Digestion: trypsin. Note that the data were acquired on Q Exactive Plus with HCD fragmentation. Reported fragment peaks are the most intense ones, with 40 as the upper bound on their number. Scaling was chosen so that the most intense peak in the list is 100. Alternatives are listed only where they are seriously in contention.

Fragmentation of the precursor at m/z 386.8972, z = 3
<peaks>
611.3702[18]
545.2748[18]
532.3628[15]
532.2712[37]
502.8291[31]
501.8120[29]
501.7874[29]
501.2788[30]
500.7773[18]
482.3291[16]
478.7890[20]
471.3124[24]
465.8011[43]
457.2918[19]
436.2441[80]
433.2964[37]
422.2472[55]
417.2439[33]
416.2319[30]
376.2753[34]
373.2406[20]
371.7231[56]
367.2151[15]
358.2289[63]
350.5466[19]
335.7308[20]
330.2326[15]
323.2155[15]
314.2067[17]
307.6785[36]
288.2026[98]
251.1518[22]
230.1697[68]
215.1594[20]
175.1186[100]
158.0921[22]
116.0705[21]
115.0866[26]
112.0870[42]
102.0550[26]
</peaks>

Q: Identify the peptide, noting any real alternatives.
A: (+229.16)-QLRDELR
Estimated confidence: 99%
Competing matches: none

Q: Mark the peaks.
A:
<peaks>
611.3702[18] ?
545.2748[18] ?
532.3628[15] ?
532.2712[37] y4
502.8291[31] ?
501.8120[29] ?
501.7874[29] ?
501.2788[30] ?
500.7773[18] ?
482.3291[16] ?
478.7890[20] ?
471.3124[24] b2
465.8011[43] ?
457.2918[19] ?
436.2441[80] b5++
433.2964[37] ?
422.2472[55] ?
417.2439[33] y3
416.2319[30] ?
376.2753[34] ?
373.2406[20] ?
371.7231[56] b4++
367.2151[15] ?
358.2289[63] b1
350.5466[19] ?
335.7308[20] ?
330.2326[15] a1
323.2155[15] ?
314.2067[17] b3++
307.6785[36] ?
288.2026[98] y2
251.1518[22] ?
230.1697[68] intact tag
215.1594[20] ?
175.1186[100] y1
158.0921[22] y1-NH3
116.0705[21] ?
115.0866[26] ?
112.0870[42] Imm-R-NH3
102.0550[26] Imm-E
</peaks>

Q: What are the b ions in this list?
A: b1, b2, b3, b4 and b5.

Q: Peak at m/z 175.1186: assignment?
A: The peak at m/z 175.1186 is assigned to y1, which represents the last residue (R), charge 1+.